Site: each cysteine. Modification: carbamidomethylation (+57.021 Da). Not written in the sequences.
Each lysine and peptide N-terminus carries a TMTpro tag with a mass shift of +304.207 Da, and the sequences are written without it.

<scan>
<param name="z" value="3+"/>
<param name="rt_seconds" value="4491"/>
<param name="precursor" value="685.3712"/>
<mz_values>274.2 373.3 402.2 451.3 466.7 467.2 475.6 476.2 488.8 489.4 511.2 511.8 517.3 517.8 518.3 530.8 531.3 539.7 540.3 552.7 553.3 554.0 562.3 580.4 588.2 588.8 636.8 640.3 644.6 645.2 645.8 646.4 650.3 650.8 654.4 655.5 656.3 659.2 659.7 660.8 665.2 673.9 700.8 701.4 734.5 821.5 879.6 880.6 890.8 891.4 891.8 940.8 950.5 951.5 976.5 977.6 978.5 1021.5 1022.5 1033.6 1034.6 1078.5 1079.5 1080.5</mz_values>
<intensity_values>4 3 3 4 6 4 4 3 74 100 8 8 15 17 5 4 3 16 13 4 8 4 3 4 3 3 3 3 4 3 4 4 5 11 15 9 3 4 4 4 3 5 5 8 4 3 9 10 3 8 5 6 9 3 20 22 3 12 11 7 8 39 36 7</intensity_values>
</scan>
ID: AWDGSEAGPPGAPALVVR, 0.99
Mods: only the fixed ones
Calculated monoisotopic mass: 2053.0917 Da
Protein's organism: Streptomyces formicae
Observed mass: 2053.092 Da
Residues the ladder does not order: A1-W2, D3-G4, G11-A12, P13-L15, V17-R18
Explained peaks: y2 274.2, y3 373.3, y6 654.4, y9 879.6, y10 976.5, y10++ 488.8, y11 1033.6, y11++ 517.8, y12++ 553.3, b2 562.3, b4 734.5, b5 821.5, b6 950.5, b7 1021.5, b7++ 511.2, b8 1078.5, b8++ 539.7, b10++ 636.8, b16++ 891.4, b6 13C 951.5

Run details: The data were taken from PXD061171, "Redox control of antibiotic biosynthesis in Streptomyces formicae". The sample derives from Streptomyces formicae. Digestion enzyme: trypsin. For these measurements the instrument was Orbitrap Eclipse and fragmentation was done by CID. Fragments were measured at unit resolution, so match them within 0.5 m/z.